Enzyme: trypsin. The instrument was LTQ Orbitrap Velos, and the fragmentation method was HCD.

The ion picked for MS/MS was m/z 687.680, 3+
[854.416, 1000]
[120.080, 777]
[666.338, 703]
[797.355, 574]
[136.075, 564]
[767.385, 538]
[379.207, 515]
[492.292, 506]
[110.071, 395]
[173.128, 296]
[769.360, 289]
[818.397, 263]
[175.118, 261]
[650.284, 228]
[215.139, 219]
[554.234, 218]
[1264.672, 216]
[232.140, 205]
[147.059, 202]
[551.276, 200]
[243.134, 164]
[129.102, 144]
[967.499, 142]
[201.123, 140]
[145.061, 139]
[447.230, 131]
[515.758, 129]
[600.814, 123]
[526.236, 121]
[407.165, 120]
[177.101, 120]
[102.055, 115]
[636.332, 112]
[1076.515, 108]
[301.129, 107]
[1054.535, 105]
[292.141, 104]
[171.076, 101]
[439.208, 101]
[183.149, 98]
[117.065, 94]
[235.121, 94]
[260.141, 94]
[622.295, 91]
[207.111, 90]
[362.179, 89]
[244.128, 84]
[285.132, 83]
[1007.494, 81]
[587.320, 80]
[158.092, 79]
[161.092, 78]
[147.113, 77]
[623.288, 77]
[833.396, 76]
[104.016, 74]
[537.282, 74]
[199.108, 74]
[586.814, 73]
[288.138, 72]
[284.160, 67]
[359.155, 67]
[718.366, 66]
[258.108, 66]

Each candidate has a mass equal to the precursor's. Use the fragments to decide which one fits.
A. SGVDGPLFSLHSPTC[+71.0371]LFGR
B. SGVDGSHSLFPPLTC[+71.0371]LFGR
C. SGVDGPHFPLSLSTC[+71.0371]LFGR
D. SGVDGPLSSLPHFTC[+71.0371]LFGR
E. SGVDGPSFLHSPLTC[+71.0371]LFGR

C fits best. Per candidate, the matched b and y ions number 10 for A, 9 for B, 16 for C, 10 for D and 9 for E.

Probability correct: 0.90
Annotated peaks:
y1 +R 175.12
y2 +G 232.14
y3 +F 379.21
y4 +L 492.29
y5 +C[+71.0371] 666.34
y6 +T 767.39
y7 +S 854.42
y8 +L 967.50
y9 +S 1054.54
y11 +PL 1264.67
b2 +SG 145.06
b3 +V 244.13
b4 +D 359.16
b7 +GPH 650.28
b8 +F 797.36
b10 +PL 1007.49
y1-NH3 158.09
y3-NH3 362.18
b11-H2O 1076.52
a2 117.07
a7 622.30
a8 769.36
internal-LS-CO 173.13
internal-LS 201.12
internal-C[+71.0371]L-CO 260.14
internal-HF 285.13
internal-C[+71.0371]L 288.14
internal-GPH 292.14
internal-DGPH 407.17
internal-GPHF 439.21
imm H 110.07
imm F 120.08